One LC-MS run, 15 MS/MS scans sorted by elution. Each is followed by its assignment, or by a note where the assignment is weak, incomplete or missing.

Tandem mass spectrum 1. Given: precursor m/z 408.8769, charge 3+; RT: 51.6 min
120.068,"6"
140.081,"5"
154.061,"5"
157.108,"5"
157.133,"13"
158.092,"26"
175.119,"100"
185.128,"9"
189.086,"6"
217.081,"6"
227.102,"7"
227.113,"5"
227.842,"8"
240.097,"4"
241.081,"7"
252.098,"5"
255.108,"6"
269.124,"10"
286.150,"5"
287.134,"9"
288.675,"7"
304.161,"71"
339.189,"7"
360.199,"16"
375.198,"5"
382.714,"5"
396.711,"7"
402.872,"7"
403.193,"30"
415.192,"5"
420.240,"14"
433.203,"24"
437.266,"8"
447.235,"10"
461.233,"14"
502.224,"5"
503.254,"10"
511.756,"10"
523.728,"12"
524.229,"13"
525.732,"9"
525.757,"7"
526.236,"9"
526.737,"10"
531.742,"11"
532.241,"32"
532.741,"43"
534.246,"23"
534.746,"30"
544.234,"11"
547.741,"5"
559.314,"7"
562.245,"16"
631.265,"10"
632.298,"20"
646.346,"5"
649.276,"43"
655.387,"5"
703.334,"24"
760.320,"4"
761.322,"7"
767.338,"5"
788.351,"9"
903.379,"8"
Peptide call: (tmtpro)-DRSEEER [99%]
Calculated monoisotopic mass: 1223.6067 Da; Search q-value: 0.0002; Measured neutral mass: 1223.609 Da
Matched peaks:
y1-H2O: 157.108
y1-NH3: 158.092
y1: 175.119
internal SE-CO: 189.086
internal SE: 217.081
y2-H2O: 286.150
y2-NH3: 287.134
b2 2+: 288.675
y2: 304.161
b4 2+: 396.711
parent-H2O 3+: 402.872
y6 2+: 403.193
y3-H2O: 415.192
b1: 420.240
y3: 433.203
b5 2+: 461.233
internal RSEE: 502.224
b6 2+: 525.757
y4-H2O: 544.234
b2-NH3: 559.314
y4: 562.245
y5-H2O: 631.265
b3-NH3: 646.346
y5: 649.276
y6-NH3: 788.351

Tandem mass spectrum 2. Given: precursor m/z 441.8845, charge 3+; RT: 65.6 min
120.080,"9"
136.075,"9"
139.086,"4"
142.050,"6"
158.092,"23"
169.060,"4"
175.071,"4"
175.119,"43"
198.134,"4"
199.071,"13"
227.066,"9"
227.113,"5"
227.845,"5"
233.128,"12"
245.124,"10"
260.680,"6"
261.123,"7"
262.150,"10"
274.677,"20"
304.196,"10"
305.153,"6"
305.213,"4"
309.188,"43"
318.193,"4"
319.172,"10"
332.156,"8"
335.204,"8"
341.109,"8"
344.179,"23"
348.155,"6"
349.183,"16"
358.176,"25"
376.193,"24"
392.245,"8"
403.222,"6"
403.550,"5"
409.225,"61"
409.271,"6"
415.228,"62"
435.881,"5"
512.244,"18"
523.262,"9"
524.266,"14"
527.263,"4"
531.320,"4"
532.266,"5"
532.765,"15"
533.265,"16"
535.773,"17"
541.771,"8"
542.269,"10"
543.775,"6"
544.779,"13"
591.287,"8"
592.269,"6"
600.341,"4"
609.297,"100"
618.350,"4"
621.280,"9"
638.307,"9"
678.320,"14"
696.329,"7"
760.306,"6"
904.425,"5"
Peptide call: (tmtpro)-SRS(ph)PYSSR [99%]
Calculated monoisotopic mass: 1322.6305 Da; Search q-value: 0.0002; Measured neutral mass: 1322.632 Da
Matched peaks:
immonium Y: 136.075
y1-NH3: 158.092
internal SS: 175.071
y1: 175.119
internal PY-CO: 233.128
y2-NH3: 245.124
internal PY: 261.123
y2: 262.150
b2 2+: 274.677
y5 2+: 305.153
tag ion: 305.213
b3-H3PO4 2+: 309.188
y3-NH3: 332.156
internal PYS: 348.155
y3: 349.183
b3 2+: 358.176
b1: 392.245
parent-H3PO4 3+: 409.225
parent-H2O 3+: 435.881
y4: 512.244
b2-NH3: 531.320
y5-H2O: 591.287
y5-NH3: 592.269
y5: 609.297
y6-H3PO4: 678.320

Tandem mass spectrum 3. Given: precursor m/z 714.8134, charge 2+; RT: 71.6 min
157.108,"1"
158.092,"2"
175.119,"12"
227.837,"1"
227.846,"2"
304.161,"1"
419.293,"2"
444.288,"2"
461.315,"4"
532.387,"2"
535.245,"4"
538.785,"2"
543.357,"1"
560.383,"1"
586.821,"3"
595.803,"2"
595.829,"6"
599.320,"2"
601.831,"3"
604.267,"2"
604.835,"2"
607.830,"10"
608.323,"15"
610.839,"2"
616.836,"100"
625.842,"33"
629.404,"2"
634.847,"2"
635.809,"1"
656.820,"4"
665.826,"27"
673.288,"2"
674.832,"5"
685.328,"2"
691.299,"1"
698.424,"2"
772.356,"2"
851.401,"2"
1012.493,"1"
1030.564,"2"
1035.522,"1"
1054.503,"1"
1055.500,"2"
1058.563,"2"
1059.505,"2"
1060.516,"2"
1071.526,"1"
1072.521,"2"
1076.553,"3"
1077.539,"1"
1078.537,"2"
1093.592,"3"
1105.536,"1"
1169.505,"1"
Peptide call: (tmtpro)-RVS(ph)S(ph)GSSER [90%]
Calculated monoisotopic mass: 1427.6132 Da; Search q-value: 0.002; Measured neutral mass: 1427.612 Da
Matched peaks:
y1-H2O: 157.108
y1-NH3: 158.092
y1: 175.119
y2: 304.161
b1: 461.315
a2: 532.387
y5: 535.245
b2-NH3: 543.357
b2: 560.383
y6-H3PO4: 604.267
b3-H3PO4: 629.404
parent-H3PO4 2+: 665.826

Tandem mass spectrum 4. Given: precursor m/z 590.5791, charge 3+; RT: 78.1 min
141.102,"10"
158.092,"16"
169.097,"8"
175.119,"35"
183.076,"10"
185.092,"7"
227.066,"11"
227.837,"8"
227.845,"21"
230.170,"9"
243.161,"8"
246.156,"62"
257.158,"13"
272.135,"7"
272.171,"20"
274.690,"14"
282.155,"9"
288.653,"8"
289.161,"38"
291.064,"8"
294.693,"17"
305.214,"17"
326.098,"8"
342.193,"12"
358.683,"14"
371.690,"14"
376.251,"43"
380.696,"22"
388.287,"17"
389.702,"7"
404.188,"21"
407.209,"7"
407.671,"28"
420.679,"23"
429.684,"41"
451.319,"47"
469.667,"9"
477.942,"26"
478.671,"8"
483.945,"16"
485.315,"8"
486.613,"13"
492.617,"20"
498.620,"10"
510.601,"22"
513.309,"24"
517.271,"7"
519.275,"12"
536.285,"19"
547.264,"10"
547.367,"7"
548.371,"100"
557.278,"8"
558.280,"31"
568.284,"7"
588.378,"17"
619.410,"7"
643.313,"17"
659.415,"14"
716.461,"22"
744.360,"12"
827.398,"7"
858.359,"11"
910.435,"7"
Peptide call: (tmtpro)-AHS(ph)TM(ox)TGS(ph)GVDAR [60%]; (tmtpro)-AHST(ph)M(ox)TGS(ph)GVDAR [30%]
Measured neutral mass: 1768.715 Da
Matched peaks (best match):
y1-NH3: 158.092
y1: 175.119
y2: 246.156
b2 2+: 257.158
tag ion: 305.214
b4-H3PO4 2+: 342.193
b1: 376.251
a2: 485.315
b2: 513.309
y5: 517.271
y7-H3PO4: 643.313
y8-H3PO4: 744.360

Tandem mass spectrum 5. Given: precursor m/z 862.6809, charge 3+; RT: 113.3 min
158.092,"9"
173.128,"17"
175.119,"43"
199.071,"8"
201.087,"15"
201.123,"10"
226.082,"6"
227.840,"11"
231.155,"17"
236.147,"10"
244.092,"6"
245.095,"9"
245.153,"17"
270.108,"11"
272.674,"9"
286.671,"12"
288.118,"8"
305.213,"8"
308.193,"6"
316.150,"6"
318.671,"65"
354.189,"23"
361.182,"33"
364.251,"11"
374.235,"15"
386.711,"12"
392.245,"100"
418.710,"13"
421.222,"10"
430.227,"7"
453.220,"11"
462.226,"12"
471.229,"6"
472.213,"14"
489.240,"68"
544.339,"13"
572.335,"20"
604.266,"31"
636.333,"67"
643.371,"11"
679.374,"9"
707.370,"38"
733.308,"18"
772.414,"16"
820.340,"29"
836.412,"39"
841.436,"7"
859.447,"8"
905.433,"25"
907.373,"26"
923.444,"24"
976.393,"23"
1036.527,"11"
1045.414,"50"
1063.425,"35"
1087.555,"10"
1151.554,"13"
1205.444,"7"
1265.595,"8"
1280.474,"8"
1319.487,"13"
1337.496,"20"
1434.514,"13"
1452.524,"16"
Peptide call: (tmtpro)-SPM(ox)AESLDGGC(cam)SS(ph)SSEDQGER [90%]; (tmtpro)-SPM(ox)AESLDGGC(cam)S(ph)SSSEDQGER [5%]
Calculated monoisotopic mass: 2585.0219 Da; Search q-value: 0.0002; Measured neutral mass: 2585.021 Da
Matched peaks (best match):
y1-NH3: 158.092
internal SL-CO: 173.128
y1: 175.119
internal AE: 201.087
internal SL: 201.123
internal DQ: 244.092
internal PM(ox): 245.095
internal AES-H2O: 270.108
internal AES: 288.118
tag ion: 305.213
internal SLD: 316.150
y3: 361.182
a1: 364.251
b1: 392.245
y4-H2O: 471.229
y4-NH3: 472.213
y4: 489.240
b3-CH4SO: 572.335
y5: 604.266
b3: 636.333
b4-CH4SO: 643.371
a4: 679.374
b4: 707.370
y6: 733.308
b5-CH4SO: 772.414
y7: 820.340
b5: 836.412
b6-CH4SO: 859.447
b6-H2O: 905.433
y8: 907.373
b6: 923.444
y9-H3PO4: 976.393
b7: 1036.527
y10-H3PO4: 1063.425
b8-CH4SO: 1087.555
b8: 1151.554
b10: 1265.595
y12-H3PO4: 1280.474
y13-H3PO4: 1337.496
y14-H3PO4: 1452.524

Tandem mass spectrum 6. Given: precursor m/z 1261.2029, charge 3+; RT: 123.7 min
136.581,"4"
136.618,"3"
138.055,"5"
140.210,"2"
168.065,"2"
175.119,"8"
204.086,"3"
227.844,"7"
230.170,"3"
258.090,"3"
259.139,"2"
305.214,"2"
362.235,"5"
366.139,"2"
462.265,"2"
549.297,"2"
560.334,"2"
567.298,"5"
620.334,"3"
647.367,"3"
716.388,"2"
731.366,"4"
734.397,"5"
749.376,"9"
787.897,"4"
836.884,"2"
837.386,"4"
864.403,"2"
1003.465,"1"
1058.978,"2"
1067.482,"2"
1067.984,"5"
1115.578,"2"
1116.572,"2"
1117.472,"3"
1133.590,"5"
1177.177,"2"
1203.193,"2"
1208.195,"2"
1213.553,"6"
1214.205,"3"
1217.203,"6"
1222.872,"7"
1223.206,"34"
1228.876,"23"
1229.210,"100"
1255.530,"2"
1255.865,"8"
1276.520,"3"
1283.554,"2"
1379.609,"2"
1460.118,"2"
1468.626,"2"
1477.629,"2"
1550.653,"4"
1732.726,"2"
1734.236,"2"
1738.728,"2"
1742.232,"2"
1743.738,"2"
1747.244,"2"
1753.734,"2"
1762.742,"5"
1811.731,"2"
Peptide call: (tmtpro)-GPTSSPC(cam)EEEGDEGEEDRTS(ph)DLRDEASSVTR [45%]; (tmtpro)-GPTSSPC(cam)EEEGDEGEEDRT(ph)SDLRDEASSVTR [45%]
Measured neutral mass: 3780.587 Da
Matched peaks (best match):
y1: 175.119
y2-NH3: 259.139
tag ion: 305.214
b1: 362.235
y4: 462.265
y5: 549.297
b3: 560.334
y10 2+: 567.298
y6: 620.334
b4: 647.367
b5-H2O: 716.388
y7-H2O: 731.366
b5: 734.397
y7: 749.376
y14-H3PO4 2+: 787.897
y14 2+: 836.884
y14 2+ M+1: 837.386
y8: 864.403
y19-H3PO4 2+: 1067.482
y19-H3PO4 2+ M+1: 1067.984
y10-H2O: 1115.578
y10-H2O M+1: 1116.572
y10: 1133.590
parent-NH3 3+: 1255.530
parent-NH3 3+ M+1: 1255.865
b12: 1550.653

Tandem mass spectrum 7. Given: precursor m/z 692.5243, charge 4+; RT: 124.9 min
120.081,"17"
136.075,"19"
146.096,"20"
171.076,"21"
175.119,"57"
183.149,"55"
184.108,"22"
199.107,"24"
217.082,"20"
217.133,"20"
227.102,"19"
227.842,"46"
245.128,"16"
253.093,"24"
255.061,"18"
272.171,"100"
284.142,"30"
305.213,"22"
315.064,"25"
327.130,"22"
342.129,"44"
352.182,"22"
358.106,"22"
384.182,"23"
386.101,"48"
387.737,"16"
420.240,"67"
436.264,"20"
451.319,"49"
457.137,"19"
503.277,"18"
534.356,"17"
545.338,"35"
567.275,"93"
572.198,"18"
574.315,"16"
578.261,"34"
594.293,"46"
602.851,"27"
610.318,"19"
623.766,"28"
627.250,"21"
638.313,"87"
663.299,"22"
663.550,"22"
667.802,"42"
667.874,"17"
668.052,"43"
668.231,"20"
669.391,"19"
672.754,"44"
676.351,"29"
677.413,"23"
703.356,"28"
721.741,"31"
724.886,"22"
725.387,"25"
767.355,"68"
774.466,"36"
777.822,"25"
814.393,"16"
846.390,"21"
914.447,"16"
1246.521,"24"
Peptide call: (tmtpro)-DM(ox)AEC(cam)STPLPEDC(cam)S(ph)PTHS(ph)PR [65%]; (tmtpro)-DM(ox)AEC(cam)STPLPEDC(cam)S(ph)PT(ph)HSPR [20%]
Measured neutral mass: 2766.068 Da
Matched peaks (best match):
y1: 175.119
y2: 272.171
tag ion: 305.213
internal PED: 342.129
b1: 420.240
b2-CH4SO: 503.277
b2: 567.275
b3-CH4SO: 574.315
a3: 610.318
b3: 638.313
y11-H3PO4 2+: 672.754
y6-H3PO4: 676.351
b4-CH4SO: 703.356
y11 2+: 721.741
b4: 767.355
y13-H3PO4 2+: 777.822

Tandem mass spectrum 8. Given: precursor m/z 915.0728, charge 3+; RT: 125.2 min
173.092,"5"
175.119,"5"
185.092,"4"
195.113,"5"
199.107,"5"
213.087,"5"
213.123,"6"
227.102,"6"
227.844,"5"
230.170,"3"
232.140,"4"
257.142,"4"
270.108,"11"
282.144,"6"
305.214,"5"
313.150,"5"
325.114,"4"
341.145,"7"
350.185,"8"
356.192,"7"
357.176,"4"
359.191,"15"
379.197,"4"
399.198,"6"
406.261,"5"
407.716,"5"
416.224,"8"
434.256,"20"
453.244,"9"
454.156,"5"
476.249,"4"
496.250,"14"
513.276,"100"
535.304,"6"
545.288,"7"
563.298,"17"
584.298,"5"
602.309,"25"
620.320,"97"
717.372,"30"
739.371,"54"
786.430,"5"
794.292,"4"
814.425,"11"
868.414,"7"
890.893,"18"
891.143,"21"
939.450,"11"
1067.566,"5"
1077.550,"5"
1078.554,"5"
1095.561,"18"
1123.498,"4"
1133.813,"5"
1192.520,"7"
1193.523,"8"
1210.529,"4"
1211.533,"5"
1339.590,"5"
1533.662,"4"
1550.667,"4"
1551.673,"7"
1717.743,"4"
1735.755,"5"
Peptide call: (tmtpro)-EEGPPPPSPDGASS(ph)DAEPEPPSGR [65%]; (tmtpro)-EEGPPPPSPDGAS(ph)SDAEPEPPSGR [30%]
Measured neutral mass: 2742.197 Da
Matched peaks (best match):
y1: 175.119
internal PS: 185.092
internal PP: 195.113
internal EP-CO: 199.107
internal PD: 213.087
internal EP: 227.102
y2: 232.140
y5 2+: 257.142
internal PDG: 270.108
internal PPS: 282.144
tag ion: 305.214
y6-NH3 2+: 313.150
internal PDGA: 341.145
internal PPPS: 379.197
y4-NH3: 399.198
a1: 406.261
y4: 416.224
b1: 434.256
internal PPPPS: 476.249
y5-NH3: 496.250
y5: 513.276
a2: 535.304
b2-H2O: 545.288
b2: 563.298
b3-H2O: 602.309
b3: 620.320
b4: 717.372
y7: 739.371
a5: 786.430
b5: 814.425
y8: 868.414
y9: 939.450
a8: 1067.566
b8-H2O: 1077.550
b8-H2O M+1: 1078.554
b8: 1095.561
y11-H3PO4: 1123.498
y12-H3PO4: 1210.529
y12-H3PO4 M+1: 1211.533
y16-H3PO4: 1550.667

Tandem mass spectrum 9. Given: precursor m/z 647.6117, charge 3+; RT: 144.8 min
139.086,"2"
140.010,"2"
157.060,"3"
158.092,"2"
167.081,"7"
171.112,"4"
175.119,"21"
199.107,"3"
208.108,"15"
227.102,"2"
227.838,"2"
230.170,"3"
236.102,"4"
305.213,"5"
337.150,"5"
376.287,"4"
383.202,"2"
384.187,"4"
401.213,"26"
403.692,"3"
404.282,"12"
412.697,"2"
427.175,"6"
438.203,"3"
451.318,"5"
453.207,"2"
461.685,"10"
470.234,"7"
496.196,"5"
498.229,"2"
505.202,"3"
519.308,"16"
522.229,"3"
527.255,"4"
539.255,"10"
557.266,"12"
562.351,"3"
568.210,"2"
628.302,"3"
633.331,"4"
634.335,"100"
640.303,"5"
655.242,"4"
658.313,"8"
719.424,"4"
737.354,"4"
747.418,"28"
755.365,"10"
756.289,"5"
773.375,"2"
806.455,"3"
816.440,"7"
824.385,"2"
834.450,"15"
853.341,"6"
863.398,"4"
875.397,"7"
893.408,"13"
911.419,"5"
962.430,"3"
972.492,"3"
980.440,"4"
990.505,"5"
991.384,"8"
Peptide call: (tmtpro)-VDDLSSS(ph)PTSS(ph)PER [95%]
Calculated monoisotopic mass: 1939.8138 Da; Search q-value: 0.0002; Measured neutral mass: 1939.813 Da
Matched peaks:
y1-NH3: 158.092
internal PT-CO: 171.112
y1: 175.119
internal PT: 199.107
internal PE: 227.102
tag ion: 305.213
a1: 376.287
y3-H2O: 383.202
y3-NH3: 384.187
y3: 401.213
b1: 404.282
y7 2+: 427.175
y8-H3PO4 2+: 461.685
y4-H3PO4: 470.234
y9-H3PO4 2+: 505.202
b2: 519.308
y5-H3PO4: 557.266
y4: 568.210
b3: 634.335
y5: 655.242
y6-H3PO4: 658.313
a4: 719.424
b4: 747.418
y7-H3PO4: 755.365
y6: 756.289
a5: 806.455
b5-H2O: 816.440
b5: 834.450
y7: 853.341
b7-H3PO4: 990.505

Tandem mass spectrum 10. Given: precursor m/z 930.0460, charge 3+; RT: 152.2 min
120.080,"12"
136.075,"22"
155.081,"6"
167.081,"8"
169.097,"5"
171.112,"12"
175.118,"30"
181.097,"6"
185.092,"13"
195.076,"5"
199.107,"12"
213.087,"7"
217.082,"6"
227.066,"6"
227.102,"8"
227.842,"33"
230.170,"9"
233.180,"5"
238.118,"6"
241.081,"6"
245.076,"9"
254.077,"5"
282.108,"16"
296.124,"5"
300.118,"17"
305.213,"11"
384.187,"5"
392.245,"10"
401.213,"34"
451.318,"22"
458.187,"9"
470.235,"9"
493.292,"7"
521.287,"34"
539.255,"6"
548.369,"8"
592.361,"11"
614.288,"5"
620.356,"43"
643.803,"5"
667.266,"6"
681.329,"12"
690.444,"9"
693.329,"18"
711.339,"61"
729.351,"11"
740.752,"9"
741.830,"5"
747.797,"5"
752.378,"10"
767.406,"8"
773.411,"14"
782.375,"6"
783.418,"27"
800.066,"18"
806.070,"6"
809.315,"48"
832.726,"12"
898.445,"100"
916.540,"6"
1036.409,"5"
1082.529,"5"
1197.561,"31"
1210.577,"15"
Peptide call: (tmtpro)-SEVYDPSDPTGSDS(ph)SAPGSS(ph)PER [50%]; (tmtpro)-SEVYDPSDPTGSDSS(ph)APGSS(ph)PER [40%]
Measured neutral mass: 2787.116 Da
Matched peaks (best match):
immonium Y: 136.075
internal PG: 155.081
internal PS-H2O: 167.081
internal AP: 169.097
internal PT-CO: 171.112
y1: 175.118
internal PT-H2O: 181.097
internal PS: 185.092
internal PT: 199.107
internal DP: 213.087
internal PE: 227.102
internal DPS-H2O: 282.108
internal DPS: 300.118
tag ion: 305.213
y3-NH3: 384.187
b1: 392.245
y3: 401.213
internal PTGSD: 458.187
y4-H3PO4: 470.235
a2: 493.292
b2: 521.287
a3: 592.361
y6-H3PO4: 614.288
b3: 620.356
y7-H3PO4: 711.339
y8-H3PO4: 782.375
b4: 783.418
y7: 809.315
b5: 898.445
y10-H3PO4: 1036.409
b7: 1082.529
b8: 1197.561

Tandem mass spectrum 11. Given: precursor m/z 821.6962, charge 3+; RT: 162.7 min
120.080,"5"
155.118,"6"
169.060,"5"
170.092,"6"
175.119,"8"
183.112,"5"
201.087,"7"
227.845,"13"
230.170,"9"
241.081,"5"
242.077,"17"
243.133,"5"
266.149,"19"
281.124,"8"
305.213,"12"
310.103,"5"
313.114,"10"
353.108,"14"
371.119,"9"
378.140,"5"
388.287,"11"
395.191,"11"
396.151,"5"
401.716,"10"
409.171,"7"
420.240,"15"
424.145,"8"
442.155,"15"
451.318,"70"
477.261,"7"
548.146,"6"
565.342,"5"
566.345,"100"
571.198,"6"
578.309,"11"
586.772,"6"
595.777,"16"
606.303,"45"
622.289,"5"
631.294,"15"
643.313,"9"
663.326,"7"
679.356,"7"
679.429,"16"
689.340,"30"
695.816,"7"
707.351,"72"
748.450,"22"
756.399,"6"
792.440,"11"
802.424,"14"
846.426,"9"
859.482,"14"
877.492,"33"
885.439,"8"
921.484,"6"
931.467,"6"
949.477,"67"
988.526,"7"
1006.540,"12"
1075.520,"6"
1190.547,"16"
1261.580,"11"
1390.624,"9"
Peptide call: (tmtpro)-DGETLEGS(ph)DAEES(ph)LDK(tmtpro) [99%]
Calculated monoisotopic mass: 2462.0636 Da; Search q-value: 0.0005; Measured neutral mass: 2462.067 Da
Matched peaks:
internal AE: 201.087
internal LE: 243.133
tag ion: 305.213
b1: 420.240
y1: 451.318
b2: 477.261
y2: 566.345
a3: 578.309
b3: 606.303
a4: 679.356
y3: 679.429
b4-H2O: 689.340
b4: 707.351
y4-H3PO4: 748.450
b5-H2O: 802.424
y4: 846.426
y5-H3PO4: 877.492
a6: 921.484
b6-H2O: 931.467
b6: 949.477
y6-H3PO4: 1006.540
b8-H3PO4: 1075.520
b9-H3PO4: 1190.547
b10-H3PO4: 1261.580
b11-H3PO4: 1390.624

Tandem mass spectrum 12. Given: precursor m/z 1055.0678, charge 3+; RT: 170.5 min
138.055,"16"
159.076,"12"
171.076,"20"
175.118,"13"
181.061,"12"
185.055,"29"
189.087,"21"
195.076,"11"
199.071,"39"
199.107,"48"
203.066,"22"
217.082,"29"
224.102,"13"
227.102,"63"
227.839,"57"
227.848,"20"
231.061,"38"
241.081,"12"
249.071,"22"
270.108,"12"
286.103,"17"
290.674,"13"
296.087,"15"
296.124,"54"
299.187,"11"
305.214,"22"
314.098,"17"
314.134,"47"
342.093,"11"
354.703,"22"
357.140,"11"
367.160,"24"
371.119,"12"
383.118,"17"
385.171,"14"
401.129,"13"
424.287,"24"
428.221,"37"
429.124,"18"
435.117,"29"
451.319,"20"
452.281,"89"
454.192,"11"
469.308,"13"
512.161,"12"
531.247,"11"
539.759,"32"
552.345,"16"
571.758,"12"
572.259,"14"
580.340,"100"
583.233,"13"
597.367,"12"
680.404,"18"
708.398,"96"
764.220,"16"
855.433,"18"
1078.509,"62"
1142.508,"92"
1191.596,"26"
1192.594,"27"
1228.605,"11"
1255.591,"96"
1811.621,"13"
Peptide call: (tmtpro)-FQQM(ox)GDDLPESASESTEESDS(ph)EDDD [30%]; (tmtpro)-FQQM(ox)GDDLPESASESTEES(ph)DSEDDD [25%]; (tmtpro)-FQQM(ox)GDDLPES(ph)ASESTEESDSEDDD [10%]; (tmtpro)-FQQM(ox)GDDLPESASES(ph)TEESDSEDDD [10%]
Measured neutral mass: 3162.182 Da
Matched peaks (best match):
y2-H2O: 231.061
y2: 249.071
internal PES-H2O: 296.124
tag ion: 305.214
internal PES: 314.134
internal PESA: 385.171
a1: 424.287
internal M(ox)GDD: 435.117
b1: 452.281
a2: 552.345
b2: 580.340
a3: 680.404
b3: 708.398
y7-H3PO4: 764.220
b4: 855.433
b7-CH4SO: 1078.509
b7: 1142.508
b8-CH4SO: 1191.596
b8-CH4SO M+1: 1192.594
b8: 1255.591

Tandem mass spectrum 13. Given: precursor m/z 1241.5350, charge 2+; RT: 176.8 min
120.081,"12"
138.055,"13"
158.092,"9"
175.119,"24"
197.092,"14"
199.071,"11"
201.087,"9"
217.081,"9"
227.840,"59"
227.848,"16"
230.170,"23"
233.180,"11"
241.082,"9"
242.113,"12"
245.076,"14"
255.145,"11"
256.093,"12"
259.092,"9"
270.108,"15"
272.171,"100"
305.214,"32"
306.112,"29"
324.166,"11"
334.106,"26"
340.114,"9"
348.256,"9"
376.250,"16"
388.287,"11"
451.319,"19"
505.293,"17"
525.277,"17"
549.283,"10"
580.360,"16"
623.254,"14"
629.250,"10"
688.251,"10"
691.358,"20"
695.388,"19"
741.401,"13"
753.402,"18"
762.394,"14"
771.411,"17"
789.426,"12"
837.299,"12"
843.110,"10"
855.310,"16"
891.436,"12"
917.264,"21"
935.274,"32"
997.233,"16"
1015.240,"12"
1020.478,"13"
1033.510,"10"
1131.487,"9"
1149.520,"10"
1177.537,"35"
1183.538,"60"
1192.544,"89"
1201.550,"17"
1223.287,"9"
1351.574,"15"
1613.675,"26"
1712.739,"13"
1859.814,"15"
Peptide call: (tmtpro)-AEGEAEEESDFDVFPSS(ph)PR [95%]
Calculated monoisotopic mass: 2481.0546 Da; Measured neutral mass: 2481.055 Da
Matched peaks:
immonium F: 120.081
y1-NH3: 158.092
y1: 175.119
internal ES-H2O: 199.071
internal EA: 201.087
internal ES: 217.081
internal EE-H2O: 241.082
y2-NH3: 255.145
internal EE: 259.092
y2: 272.171
tag ion: 305.214
a1: 348.256
b1: 376.250
b2: 505.293
y5-H3PO4: 525.277
y5: 623.254
b4: 691.358
b5: 762.394
y7-H3PO4: 771.411
b6: 891.436
b7: 1020.478
y9-H3PO4: 1033.510
y9: 1131.487
b8: 1149.520
parent-H3PO4 2+: 1192.544
b10: 1351.574
b12: 1613.675
b13: 1712.739
b14: 1859.814

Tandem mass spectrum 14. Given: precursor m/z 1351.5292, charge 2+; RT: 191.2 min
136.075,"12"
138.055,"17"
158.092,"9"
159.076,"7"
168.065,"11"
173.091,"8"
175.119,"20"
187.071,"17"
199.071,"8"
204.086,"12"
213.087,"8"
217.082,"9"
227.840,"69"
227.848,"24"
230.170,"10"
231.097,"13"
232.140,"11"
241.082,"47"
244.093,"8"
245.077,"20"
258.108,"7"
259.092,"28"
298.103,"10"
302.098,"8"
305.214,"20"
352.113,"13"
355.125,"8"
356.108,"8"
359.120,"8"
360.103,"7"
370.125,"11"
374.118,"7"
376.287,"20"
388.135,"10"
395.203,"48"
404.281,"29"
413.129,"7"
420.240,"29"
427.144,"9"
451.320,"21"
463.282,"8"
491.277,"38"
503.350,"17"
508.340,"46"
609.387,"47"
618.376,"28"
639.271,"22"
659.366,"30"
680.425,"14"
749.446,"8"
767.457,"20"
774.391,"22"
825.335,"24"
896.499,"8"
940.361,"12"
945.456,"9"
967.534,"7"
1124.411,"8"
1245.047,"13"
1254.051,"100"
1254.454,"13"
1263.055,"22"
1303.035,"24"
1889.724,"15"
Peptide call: (tmtpro)-VVDYS(ph)QFQES(ph)DDADEDYGR [50%]; (tmtpro)-VVDY(ph)SQFQES(ph)DDADEDYGR [25%]; (tmtpro)-VVDY(ph)S(ph)QFQESDDADEDYGR [20%]
Measured neutral mass: 2701.044 Da
Matched peaks (best match):
immonium Y: 136.075
y1-NH3: 158.092
y1: 175.119
y2: 232.140
internal DDA: 302.098
tag ion: 305.214
internal DED: 360.103
a1: 376.287
y3: 395.203
b1: 404.281
b2: 503.350
b3: 618.376
y5: 639.271
y7: 825.335
y8: 940.361
y10-H3PO4: 1124.411

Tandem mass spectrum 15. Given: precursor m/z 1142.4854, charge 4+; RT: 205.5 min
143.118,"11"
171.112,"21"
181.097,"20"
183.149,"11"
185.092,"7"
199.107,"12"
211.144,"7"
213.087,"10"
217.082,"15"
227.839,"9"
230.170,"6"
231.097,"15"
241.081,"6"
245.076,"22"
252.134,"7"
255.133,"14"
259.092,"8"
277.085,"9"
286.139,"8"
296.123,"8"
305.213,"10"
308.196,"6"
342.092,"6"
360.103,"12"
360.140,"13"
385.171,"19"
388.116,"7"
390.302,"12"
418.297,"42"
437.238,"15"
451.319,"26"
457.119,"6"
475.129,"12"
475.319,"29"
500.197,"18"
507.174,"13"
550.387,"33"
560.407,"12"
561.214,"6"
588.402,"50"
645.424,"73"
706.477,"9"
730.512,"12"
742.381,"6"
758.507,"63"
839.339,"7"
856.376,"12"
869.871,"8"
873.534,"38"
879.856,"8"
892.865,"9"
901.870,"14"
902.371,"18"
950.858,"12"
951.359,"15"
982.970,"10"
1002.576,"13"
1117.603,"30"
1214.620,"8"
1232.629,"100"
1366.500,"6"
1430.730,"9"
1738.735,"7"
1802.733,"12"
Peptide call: (tmtpro)-LGLGIDEDDPTADDTSAAVTEEM(ox)PPLEGDDDTS(ph)RM(ox)EEVD [60%]; (tmtpro)-LGLGIDEDDPTADDTSAAVTEEM(ox)PPLEGDDDT(ph)SRM(ox)EEVD [30%]
Measured neutral mass: 4565.912 Da
Matched peaks (best match):
internal GL-CO: 143.118
internal GL: 171.112
internal PT-H2O: 181.097
internal PL-CO: 183.149
internal DP-CO: 185.092
internal PT: 199.107
internal PL: 211.144
internal DP: 213.087
internal DT: 217.082
internal TE: 231.097
internal EE-H2O: 241.081
internal DE: 245.076
internal EE: 259.092
internal EM(ox): 277.085
internal GID: 286.139
tag ion: 305.213
internal PPL: 308.196
internal DED-H2O: 342.092
internal DED: 360.103
internal TEE: 360.140
internal DPTA: 385.171
a1: 390.302
b1: 418.297
internal PPLE: 437.238
internal DEDD: 475.129
b2: 475.319
internal PTADD: 500.197
internal TEEM(ox): 507.174
a3: 560.407
b3: 588.402
b4: 645.424
a5: 730.512
b5: 758.507
b6: 873.534
y16-H3PO4 2+: 901.870
y16-H3PO4 2+ M+1: 902.371
y16 2+: 950.858
y16 2+ M+1: 951.359
b7: 1002.576
b8: 1117.603
b9-H2O: 1214.620
b9: 1232.629
y12-H3PO4: 1366.500
b11: 1430.730
y16-H3PO4: 1802.733

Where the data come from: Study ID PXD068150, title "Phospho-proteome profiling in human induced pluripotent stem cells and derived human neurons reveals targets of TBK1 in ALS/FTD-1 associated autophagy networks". Sampled organism(s): Homo sapiens. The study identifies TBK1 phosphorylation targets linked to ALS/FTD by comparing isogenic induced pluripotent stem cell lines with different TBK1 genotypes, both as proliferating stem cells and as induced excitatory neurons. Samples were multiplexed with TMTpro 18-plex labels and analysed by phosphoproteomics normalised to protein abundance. Sample details: method: TMTpro 18-plex, Orbitrap HCD MS2. Proteolytic enzyme: trypsin. Fragmentation | HCD.